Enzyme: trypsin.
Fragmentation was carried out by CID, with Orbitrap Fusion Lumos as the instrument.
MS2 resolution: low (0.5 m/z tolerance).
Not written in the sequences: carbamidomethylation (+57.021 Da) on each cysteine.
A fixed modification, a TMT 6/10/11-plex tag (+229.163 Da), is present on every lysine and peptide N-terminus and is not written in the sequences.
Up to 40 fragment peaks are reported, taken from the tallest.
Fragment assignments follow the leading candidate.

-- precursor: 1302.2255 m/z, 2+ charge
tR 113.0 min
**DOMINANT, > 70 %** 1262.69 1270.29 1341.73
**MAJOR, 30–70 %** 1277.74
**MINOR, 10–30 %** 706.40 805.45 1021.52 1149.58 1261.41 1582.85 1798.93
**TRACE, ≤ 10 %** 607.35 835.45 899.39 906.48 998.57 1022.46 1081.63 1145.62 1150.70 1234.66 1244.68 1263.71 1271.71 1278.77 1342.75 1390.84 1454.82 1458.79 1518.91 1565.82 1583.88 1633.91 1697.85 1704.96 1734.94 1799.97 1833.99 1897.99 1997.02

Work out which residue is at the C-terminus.
Lysine, K.

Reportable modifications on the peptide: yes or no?
Yes, it is modified: oxidation on M15.

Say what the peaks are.
* 899.39 = y5
* 998.57 = y6 +V
* 1145.62 = y7 +F
* 1341.73 = y9 +PV
* 1454.82 = y10 +I
* 1582.85 = y11 +Q
* 1697.85 = y12 +D
* 1798.93 = y13 +T
* 1897.99 = y14 +V
* 1997.02 = y15 +V
* 607.35 = b3 +DVY
* 706.40 = b4 +V
* 805.45 = b5 +V
* 906.48 = b6 +T
* 1021.52 = b7 +D
* 1149.58 = b8 +Q
* 1262.69 = b9 +I
* 1458.79 = b11 +PV
* 1704.96 = b13 +FV
* 1565.82 = y11-NH3
* 1234.66 = a9
* 1022.46 = b7 iso1
* 1150.70 = b8 iso1
* 1263.71 = b9 iso1
* 1342.75 = y9 iso1
* 1583.88 = y11 iso1
* 1799.97 = y13 iso1

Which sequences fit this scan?
  DVYVVTDQIPVFVTM(+15.99)FQK (99%)

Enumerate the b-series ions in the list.
b3, b4, b5, b6, b7, b8, b9, b11 and b13.

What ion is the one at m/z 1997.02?
The annotation at m/z 1997.02 is y15, which stands for the last 15 residues (VVTDQIPVFVTMFQK), charge 1+.